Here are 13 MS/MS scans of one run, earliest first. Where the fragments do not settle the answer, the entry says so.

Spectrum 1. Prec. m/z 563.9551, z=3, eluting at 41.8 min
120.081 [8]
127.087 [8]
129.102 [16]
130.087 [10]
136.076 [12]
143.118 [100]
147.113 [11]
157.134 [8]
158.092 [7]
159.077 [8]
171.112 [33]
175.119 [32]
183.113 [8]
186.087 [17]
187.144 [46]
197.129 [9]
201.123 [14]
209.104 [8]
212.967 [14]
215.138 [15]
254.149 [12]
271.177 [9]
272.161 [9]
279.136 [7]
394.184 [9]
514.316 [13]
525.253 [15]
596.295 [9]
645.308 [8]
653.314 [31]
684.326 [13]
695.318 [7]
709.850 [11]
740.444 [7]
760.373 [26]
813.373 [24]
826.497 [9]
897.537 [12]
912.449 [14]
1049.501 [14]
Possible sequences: unidentified

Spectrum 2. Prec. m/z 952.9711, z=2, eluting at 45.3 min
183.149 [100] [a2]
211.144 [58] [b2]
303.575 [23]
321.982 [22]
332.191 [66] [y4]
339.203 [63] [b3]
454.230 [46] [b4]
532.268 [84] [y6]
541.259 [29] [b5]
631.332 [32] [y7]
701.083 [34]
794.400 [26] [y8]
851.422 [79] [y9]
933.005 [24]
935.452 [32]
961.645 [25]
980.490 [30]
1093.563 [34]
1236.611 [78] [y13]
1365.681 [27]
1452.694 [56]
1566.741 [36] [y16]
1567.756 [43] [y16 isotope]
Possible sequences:
- PIQDSQGSLQGYVAEGGAK (confidence 99%)
Elemental formula: C81H129N23O30
Calculated monoisotopic mass: 1903.9276 Da

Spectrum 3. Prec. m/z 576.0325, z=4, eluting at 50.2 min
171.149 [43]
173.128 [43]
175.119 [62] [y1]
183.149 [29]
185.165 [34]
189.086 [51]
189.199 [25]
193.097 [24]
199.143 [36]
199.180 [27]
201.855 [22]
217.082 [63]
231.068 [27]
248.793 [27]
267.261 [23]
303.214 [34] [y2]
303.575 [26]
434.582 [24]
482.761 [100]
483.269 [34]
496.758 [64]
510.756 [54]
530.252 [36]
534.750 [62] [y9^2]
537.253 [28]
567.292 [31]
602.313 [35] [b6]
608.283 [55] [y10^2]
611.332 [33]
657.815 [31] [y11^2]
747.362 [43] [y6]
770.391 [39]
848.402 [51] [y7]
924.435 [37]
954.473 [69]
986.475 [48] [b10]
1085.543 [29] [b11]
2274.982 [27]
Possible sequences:
- KGSLESPATDVFGYTEEGEKR as its M+1 isotope (confidence 90%)
Elemental formula: C99H154N26O37
Calculated monoisotopic mass: 2299.0968 Da

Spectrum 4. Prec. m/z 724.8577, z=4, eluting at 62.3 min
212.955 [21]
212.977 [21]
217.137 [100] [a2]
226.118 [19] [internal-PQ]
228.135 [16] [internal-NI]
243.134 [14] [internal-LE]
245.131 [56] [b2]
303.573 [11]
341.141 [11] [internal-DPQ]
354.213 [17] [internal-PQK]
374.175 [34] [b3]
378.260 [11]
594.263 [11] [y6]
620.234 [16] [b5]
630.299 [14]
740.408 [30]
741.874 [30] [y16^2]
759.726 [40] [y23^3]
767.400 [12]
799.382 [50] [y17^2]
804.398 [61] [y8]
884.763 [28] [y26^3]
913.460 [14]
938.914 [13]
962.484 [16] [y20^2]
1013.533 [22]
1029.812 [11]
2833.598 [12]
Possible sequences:
- MLEMDPQKVNIN[Deamidated]GGAVSLGHPIGM[Oxidation]SGAR (confidence 90%)
Elemental formula: C121H202N36O40S3
Calculated monoisotopic mass: 2895.4041 Da

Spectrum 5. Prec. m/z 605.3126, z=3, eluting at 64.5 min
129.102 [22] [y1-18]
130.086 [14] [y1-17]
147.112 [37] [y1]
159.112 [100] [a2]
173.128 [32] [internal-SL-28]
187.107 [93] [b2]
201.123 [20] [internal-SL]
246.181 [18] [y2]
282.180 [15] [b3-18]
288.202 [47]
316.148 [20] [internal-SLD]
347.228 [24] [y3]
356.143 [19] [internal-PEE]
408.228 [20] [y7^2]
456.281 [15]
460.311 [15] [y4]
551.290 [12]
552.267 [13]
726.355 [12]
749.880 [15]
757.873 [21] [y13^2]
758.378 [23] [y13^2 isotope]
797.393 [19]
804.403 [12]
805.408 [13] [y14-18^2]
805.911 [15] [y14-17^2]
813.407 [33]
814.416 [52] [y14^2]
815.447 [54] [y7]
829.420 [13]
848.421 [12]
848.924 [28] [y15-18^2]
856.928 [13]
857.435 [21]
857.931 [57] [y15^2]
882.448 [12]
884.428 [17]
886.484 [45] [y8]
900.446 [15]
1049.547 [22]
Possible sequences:
- VSLDVNH[Oxidation]FAPEELTVK (confidence 45%)

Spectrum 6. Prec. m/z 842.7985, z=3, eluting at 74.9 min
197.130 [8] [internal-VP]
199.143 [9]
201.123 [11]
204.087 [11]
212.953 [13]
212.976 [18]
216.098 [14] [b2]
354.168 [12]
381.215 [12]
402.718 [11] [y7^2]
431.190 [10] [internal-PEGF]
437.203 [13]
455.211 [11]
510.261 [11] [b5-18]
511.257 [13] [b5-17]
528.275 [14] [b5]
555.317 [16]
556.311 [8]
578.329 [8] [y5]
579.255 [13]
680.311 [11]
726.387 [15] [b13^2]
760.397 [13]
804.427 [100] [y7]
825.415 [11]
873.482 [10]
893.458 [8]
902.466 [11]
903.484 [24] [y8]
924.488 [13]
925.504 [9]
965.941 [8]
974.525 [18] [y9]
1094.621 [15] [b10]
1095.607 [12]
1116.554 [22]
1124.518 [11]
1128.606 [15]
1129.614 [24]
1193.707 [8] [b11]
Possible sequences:
- SQAQLPLKVEVEEVAVPEGFVQK as its M+2 isotope (confidence 90%)
Elemental formula: C114H186N28O36
Calculated monoisotopic mass: 2523.3585 Da

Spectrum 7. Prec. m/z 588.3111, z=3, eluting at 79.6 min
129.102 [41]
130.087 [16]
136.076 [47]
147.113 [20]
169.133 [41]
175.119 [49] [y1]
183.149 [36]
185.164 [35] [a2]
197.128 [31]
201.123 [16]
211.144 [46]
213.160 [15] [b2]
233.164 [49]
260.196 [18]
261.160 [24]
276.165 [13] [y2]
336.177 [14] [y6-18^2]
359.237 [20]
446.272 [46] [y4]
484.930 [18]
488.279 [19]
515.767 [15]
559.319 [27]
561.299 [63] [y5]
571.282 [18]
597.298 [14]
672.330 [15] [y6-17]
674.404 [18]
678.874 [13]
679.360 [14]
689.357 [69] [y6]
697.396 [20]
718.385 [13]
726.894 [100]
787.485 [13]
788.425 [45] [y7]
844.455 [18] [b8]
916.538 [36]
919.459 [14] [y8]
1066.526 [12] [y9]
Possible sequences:
- IVGDLAQFMVQN[Deamidated]GLTR (confidence 99%)
Elemental formula: C77H127N21O24S
Calculated monoisotopic mass: 1761.9084 Da

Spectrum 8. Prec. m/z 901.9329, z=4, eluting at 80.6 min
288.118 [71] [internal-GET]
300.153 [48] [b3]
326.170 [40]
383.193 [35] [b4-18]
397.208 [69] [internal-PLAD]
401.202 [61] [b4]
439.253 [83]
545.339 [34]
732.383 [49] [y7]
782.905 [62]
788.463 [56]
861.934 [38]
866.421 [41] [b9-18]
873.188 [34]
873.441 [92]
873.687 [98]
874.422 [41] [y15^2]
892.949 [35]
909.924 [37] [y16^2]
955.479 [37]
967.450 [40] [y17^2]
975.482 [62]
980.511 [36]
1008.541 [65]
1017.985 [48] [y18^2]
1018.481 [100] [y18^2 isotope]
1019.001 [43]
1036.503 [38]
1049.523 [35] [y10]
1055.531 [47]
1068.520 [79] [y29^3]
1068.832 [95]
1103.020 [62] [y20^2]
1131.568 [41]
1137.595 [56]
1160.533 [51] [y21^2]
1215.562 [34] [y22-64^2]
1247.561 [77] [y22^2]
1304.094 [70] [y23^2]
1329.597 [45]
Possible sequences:
- IGETPLADSILC[Propionamide]DGLTDAFHNYHM[Oxidation]GITAENVAK as its M+1 isotope (confidence 90%)
Elemental formula: C156H243N41O53S2
Calculated monoisotopic mass: 3602.7021 Da

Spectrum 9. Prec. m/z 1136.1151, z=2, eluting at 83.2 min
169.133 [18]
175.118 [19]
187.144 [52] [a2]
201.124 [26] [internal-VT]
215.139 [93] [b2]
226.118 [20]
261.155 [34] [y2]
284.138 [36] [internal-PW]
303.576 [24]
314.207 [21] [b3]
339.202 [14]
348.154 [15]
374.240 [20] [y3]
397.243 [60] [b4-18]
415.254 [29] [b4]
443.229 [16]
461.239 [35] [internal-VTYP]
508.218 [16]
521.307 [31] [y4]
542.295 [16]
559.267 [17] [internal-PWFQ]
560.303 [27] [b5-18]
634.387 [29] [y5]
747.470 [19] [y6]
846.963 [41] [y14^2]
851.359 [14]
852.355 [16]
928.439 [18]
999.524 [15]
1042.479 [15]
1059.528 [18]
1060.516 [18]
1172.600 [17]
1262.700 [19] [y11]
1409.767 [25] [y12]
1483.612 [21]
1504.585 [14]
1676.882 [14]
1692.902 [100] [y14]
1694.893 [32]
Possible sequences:
- TIVTYPWFQNSSVILFLNK as its M+1 isotope (confidence 99%)
Elemental formula: C110H164N24O28
Calculated monoisotopic mass: 2269.2147 Da

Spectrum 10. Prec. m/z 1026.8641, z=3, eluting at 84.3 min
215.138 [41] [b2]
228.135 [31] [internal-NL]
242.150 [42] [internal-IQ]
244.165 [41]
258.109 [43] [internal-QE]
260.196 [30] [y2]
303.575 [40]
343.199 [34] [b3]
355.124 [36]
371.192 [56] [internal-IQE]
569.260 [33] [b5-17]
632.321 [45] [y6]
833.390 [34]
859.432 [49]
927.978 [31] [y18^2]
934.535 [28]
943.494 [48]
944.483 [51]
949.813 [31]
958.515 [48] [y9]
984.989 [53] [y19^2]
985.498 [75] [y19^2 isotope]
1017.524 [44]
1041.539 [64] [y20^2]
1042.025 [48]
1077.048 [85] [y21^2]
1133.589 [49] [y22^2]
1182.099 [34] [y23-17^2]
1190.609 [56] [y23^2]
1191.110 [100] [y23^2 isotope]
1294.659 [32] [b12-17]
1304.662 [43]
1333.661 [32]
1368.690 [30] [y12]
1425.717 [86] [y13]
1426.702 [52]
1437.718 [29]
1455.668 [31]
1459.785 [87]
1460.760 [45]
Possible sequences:
- TIQENLNLALNSASAIGC[Propionamide]HVVNIGAEDLK (confidence 90%)
Elemental formula: C131H220N38O45S
Calculated monoisotopic mass: 3077.5815 Da
Termini: one end was not made by the enzyme

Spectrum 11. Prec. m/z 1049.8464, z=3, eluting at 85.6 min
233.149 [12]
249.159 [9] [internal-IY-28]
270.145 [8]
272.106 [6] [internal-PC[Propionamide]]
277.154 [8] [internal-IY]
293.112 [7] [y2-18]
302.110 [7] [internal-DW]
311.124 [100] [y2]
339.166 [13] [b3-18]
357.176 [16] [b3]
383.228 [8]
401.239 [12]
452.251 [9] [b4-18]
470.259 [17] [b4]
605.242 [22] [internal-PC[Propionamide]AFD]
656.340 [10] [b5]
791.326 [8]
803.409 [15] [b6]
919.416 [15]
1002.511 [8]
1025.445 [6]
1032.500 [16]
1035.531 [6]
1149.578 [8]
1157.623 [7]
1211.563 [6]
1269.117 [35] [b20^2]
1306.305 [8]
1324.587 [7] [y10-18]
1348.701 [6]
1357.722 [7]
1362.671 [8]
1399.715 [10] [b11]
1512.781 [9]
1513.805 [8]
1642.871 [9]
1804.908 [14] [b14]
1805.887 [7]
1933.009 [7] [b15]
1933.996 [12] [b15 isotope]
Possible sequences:
- EINLWFKPEELIEYKPC[Propionamide]AFDWIYE as its M+1 isotope (confidence 90%)
Elemental formula: C152H212N30O41S
Calculated monoisotopic mass: 3145.5147 Da

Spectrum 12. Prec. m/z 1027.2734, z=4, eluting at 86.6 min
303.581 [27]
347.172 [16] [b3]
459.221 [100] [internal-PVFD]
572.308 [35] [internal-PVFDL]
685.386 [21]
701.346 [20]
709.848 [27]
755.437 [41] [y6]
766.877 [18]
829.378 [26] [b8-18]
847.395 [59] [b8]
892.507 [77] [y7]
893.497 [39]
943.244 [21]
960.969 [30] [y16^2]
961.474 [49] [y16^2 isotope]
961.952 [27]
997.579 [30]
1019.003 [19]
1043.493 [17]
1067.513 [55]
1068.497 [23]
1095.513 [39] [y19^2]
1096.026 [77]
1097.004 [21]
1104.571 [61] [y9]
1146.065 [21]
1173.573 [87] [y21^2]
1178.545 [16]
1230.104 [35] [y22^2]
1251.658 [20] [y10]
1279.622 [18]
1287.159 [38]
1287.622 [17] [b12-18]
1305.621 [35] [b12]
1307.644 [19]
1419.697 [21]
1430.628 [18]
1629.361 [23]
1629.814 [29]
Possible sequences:
- QAFQGDSIPVFDLLILGVGPDGHTC[Propionamide]SLFPDHPLLQER as its M+3 isotope (confidence 90%)
Elemental formula: C186H284N48O55S
Calculated monoisotopic mass: 4102.0622 Da

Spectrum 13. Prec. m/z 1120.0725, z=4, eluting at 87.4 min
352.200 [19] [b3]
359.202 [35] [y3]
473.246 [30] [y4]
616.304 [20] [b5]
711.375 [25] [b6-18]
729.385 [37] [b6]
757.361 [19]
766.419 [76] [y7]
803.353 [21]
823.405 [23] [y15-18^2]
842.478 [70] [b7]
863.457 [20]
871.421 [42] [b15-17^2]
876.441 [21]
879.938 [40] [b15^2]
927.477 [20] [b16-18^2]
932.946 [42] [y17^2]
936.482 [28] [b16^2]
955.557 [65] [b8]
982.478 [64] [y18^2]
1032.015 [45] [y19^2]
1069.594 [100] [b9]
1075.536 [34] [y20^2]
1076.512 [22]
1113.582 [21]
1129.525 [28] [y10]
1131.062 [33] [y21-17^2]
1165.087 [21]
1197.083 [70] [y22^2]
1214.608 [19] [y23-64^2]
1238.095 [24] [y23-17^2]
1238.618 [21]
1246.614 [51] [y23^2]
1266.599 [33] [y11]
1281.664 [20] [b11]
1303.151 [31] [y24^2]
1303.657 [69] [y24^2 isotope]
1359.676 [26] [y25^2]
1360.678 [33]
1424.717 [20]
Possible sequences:
- THLYTLILNPDNSFEILVDQSVVNSGNLLHDM[Oxidation]TPPVNPSR as its M+1 isotope (confidence 98%)
Elemental formula: C197H311N53O64S
Calculated monoisotopic mass: 4475.2431 Da

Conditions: The sample originates from Bos taurus. The digestion used trypsin. Run on Q Exactive HF.